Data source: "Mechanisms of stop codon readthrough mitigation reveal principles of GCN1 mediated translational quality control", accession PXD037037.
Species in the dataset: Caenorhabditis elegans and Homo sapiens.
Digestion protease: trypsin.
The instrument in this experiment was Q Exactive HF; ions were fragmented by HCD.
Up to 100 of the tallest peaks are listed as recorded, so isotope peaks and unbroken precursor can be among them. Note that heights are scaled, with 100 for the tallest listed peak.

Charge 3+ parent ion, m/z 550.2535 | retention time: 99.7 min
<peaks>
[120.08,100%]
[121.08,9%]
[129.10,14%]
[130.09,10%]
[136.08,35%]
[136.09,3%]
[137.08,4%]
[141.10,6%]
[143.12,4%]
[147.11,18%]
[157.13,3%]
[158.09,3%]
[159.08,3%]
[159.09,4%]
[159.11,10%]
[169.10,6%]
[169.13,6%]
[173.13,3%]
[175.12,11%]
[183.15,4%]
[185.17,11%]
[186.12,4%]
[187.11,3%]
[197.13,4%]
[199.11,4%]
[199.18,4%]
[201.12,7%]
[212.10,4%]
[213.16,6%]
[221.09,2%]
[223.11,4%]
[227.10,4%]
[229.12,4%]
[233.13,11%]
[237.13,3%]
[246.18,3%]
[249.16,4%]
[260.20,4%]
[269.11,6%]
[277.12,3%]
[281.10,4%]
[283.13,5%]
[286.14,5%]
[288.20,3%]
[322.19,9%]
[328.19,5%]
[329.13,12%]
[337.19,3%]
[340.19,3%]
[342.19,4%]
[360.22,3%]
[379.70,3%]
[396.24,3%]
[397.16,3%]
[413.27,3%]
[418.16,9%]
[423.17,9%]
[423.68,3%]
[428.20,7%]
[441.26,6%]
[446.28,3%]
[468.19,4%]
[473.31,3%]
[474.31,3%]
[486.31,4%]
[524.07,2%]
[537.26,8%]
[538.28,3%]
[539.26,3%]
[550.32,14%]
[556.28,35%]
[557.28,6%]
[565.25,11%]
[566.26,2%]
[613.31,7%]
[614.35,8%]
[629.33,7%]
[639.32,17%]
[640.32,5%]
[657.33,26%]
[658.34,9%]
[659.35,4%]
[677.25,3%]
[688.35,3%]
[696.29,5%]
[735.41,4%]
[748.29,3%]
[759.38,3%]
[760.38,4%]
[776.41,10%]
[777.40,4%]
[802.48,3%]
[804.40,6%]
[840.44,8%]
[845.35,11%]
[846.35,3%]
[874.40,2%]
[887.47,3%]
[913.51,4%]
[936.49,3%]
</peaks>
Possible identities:
  RANVDTFPAC(cam)VHMM (very high, 99%)
PTMs: carbamidomethylation on C10 | Chemical formula: C69H109N21O20S3 | Theoretical neutral mass: 1647.7320 Da | Error: +4.0 ppm | Backbone bonds with an ion: 9 of 13 | From protein: Large ribosomal subunit protein uL16 (rpl-10L, Q09533) | Protein positions: 40-53 | Species: Caenorhabditis elegans | Observed mass: 1647.739 Da
What each peak is:
  120.08 immonium F
  121.08 immonium F M+1
  281.10 y2
  329.13 PAC(cam) internal
  342.19 b3
  397.16 C(cam)VH internal
  418.16 y3
  423.17 y7²⁺
  423.68 y7²⁺ M+1
  428.20 PAC(cam)V internal
  441.26 b4
  538.28 b5-H2O
  539.26 b5-NH3
  556.28 b5
  557.28 b5 M+1
  565.25 PAC(cam)VH internal
  566.26 PAC(cam)VH internal M+1
  629.33 a6
  639.32 b6-H2O
  640.32 b6-NH3
  657.33 b6
  658.34 b6 M+1
  677.25 y5
  696.29 PAC(cam)VHM internal
  748.29 y6
  776.41 a7
  804.40 b7
  845.35 y7
  846.35 y7 M+1